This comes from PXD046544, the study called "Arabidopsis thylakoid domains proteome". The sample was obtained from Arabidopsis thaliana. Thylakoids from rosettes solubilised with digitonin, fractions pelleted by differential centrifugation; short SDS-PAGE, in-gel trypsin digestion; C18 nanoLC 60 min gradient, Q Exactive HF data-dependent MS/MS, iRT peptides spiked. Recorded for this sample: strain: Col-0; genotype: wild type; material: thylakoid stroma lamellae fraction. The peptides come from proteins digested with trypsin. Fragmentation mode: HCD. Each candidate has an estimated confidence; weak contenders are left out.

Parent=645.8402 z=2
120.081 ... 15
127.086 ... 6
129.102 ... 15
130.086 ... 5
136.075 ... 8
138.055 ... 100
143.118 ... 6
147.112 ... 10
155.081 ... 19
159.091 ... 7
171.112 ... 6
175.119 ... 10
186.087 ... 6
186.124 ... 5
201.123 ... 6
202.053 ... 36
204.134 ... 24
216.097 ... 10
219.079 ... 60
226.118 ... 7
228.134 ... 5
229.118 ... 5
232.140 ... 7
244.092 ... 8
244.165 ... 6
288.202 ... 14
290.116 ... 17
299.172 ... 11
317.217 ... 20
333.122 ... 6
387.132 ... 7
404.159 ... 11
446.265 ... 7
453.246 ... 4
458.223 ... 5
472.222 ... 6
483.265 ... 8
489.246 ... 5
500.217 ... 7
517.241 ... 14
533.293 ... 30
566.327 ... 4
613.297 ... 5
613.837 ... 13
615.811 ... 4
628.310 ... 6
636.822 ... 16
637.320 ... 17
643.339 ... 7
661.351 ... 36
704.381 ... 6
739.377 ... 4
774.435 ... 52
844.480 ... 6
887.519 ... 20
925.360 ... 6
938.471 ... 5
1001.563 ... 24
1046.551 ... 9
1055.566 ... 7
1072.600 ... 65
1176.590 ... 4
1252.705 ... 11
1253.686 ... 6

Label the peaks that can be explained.
  147.112 y1+ +K
  204.134 y2+ +G
  317.217 y3+ +L
  446.265 y4+ +E
  533.293 y5+ +S
  661.351 y6+ +Q
  774.435 y7+ +I
  887.519 y8+ +L
  1001.563 y9+ +N
  1072.600 y10+ +A
  219.079 b2+ +AM(+15.99)
  290.116 b3+ +A
  404.159 b4+ +N
  517.241 b5+ +L
  129.102 y1-H2O+
  130.086 y1-NH3+
  186.124 y2-H2O+
  643.339 y6-H2O+
  1055.566 y10-NH3+
  155.081 b2-CH4SO+
  226.118 b3-CH4SO+
  387.132 b4-NH3+
  453.246 b5-CH4SO+
  500.217 b5-NH3+
  566.327 b6-CH4SO+
  613.297 b6-NH3+
  489.246 a5+
  613.837 prec-CH4SO++
  637.320 prec-NH3++
  143.118 internal LG-CO
  171.112 internal LG
  186.087 internal AN
  216.097 internal QS
  228.134 internal NL
  299.172 internal ANL
  333.122 internal M(+15.99)AN
  458.223 internal IQSE

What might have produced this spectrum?
1. AM(+15.99)ANLIQSELGK (0.99)

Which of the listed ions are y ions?
y1, y2, y3, y4, y5, y6, y7, y8, y9 and y10.